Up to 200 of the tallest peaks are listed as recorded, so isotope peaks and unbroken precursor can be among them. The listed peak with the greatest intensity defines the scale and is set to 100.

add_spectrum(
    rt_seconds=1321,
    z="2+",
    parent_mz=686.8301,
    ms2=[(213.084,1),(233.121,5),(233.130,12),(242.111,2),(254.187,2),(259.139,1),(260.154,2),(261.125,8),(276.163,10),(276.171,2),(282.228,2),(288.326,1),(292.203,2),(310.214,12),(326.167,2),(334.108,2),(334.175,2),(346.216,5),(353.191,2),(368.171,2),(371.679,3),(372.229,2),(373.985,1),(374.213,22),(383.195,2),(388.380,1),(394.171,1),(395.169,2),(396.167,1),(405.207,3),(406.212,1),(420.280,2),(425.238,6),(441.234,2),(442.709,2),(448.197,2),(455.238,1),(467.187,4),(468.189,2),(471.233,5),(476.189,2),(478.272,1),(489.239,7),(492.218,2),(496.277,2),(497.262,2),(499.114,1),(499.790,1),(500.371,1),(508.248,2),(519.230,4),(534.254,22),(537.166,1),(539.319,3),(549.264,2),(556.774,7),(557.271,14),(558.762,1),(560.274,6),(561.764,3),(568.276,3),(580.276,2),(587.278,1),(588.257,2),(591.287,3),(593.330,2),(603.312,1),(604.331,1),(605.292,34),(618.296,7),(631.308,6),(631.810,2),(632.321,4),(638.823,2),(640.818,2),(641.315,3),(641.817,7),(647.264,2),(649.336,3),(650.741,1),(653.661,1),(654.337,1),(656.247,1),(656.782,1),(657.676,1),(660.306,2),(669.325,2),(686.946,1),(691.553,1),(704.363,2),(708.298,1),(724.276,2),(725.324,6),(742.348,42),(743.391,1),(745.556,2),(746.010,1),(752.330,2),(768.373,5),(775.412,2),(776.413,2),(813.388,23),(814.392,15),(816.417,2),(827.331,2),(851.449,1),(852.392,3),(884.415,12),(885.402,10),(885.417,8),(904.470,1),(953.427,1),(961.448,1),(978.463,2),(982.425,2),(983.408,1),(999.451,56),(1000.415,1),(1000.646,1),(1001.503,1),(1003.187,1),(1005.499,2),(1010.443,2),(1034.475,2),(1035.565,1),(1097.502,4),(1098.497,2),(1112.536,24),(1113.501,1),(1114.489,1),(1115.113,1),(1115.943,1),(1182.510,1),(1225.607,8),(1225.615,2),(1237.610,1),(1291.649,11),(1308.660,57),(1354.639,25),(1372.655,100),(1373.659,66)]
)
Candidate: M[+15.9949]LIDAAHAEETR
Chance of being right: 0.99
Not ruled out: n/a
PTMs: oxidation on M1 | Precursor mass error: +0.3 ppm | Explained intensity: 65% | Backbone bonds with an ion: 10 of 11 | Protein match: Ribonuclease E (rne, A0A0H3CAR6) | Protein's organism: Caulobacter vibrioides
Annotated peaks: 276.16 -> y2; 405.21 -> y3; 534.25 -> y4; 605.29 -> y5; 742.35 -> y6; 371.68 -> y6 2+; 813.39 -> y7; 884.42 -> y8; 442.71 -> y8 2+; 999.45 -> y9; 1112.54 -> y10; 556.77 -> y10 2+; 1225.62 -> y11; 261.13 -> b2; 374.21 -> b3; 489.24 -> b4; 560.27 -> b5; 631.31 -> b6; 768.37 -> b7; 1097.50 -> b10; 259.14 -> y2-NH3; 587.28 -> y5-H2O; 588.26 -> y5-NH3; 725.32 -> y6-NH3; 982.43 -> y9-NH3; 310.21 -> b3-CH4SO; 425.24 -> b4-CH4SO; 471.23 -> b4-H2O; 496.28 -> b5-CH4SO; 775.41 -> b8-CH4SO; 233.13 -> a2; 346.22 -> a3; 1372.66 -> p; 395.17 -> DAAH internal; 467.19 -> HAEE internal; 406.21 -> y3 isotope; 468.19 -> HAEE internal isotope; 814.39 -> y7 isotope; 885.42 -> y8 isotope; 1098.50 -> b10 isotope; 1373.66 -> p isotope

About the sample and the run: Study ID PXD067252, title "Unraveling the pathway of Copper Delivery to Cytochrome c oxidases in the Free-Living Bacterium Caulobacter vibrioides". The biological source of the sample is Caulobacter vibrioides NA1000. Proteins were cut into peptides with trypsin. Data acquired on timsTOF Pro.